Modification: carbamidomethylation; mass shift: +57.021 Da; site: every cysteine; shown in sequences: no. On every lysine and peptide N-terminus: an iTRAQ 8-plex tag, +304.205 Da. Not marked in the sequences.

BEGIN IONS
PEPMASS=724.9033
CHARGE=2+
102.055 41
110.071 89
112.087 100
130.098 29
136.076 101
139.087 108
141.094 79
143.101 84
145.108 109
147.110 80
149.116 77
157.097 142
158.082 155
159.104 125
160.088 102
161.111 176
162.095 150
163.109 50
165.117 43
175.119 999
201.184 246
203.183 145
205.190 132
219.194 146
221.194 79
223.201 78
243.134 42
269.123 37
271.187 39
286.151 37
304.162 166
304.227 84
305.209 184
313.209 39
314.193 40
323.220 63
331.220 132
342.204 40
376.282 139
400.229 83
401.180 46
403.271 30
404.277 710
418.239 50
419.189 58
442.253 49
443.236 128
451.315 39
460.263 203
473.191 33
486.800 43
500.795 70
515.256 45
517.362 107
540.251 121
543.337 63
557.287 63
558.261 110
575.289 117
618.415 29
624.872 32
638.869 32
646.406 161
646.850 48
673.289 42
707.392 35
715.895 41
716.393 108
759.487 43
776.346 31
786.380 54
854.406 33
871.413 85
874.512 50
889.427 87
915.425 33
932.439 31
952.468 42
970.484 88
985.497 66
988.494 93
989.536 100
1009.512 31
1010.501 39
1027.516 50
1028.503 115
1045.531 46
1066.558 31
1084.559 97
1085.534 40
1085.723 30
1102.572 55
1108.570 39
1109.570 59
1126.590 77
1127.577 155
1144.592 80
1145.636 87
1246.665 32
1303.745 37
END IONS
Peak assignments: 175.119: y1; 331.220: y2; 460.263: y3; 575.289: y4; 932.439: y7; 1045.531: y8; 404.277: b1; 517.362: b2; 646.406: b3; 759.487: b4; 874.512: b5; 989.536: b6; 313.209: y2-H2O; 314.193: y2-NH3; 442.253: y3-H2O; 443.236: y3-NH3; 557.287: y4-H2O; 558.261: y4-NH3; 673.289: y5-NH3; 786.380: y6-NH3; 915.425: y7-NH3; 1027.516: y8-H2O; 1028.503: y8-NH3; 376.282: a1; 618.415: a3; 715.895: prec-H2O++; 716.393: prec-NH3++; 102.055: imm E; 112.087: imm R-NH3; 305.209: intact tag
Leading candidate: VIEIDDERR, 99%
Modifications: only the fixed ones
Precursor mass error: -1.2 ppm
Backbone bonds with an ion: 8 of 8
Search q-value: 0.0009
Protein: 40S ribosomal protein S6 (PHATR_18559, B5Y4X4)
Location: 15-23
Species: Phaeodactylum tricornutum
Precursor neutral mass: 1447.792 Da

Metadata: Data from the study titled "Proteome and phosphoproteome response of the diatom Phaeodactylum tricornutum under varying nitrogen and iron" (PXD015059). Biological source: Phaeodactylum tricornutum. Sample conditions: material: cells. Proteolysis: trypsin. Run on LTQ Orbitrap Velos.